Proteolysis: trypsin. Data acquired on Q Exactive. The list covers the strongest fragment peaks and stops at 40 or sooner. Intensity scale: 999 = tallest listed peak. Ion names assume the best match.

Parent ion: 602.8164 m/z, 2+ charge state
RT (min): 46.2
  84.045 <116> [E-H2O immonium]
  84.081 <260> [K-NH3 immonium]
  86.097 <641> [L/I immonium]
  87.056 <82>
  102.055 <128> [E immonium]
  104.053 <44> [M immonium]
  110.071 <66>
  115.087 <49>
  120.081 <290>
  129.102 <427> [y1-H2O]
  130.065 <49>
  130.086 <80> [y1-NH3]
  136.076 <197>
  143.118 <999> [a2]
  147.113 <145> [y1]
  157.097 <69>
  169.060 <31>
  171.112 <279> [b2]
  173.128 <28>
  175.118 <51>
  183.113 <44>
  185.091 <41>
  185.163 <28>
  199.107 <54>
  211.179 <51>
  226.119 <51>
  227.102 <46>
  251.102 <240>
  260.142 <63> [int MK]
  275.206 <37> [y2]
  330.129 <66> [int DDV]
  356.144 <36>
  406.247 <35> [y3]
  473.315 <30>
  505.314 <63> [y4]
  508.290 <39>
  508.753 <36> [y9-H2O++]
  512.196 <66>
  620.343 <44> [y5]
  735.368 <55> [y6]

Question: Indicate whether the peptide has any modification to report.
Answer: No, there is none to report.

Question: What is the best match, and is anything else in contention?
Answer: GLEGLDDVMKK (very strong)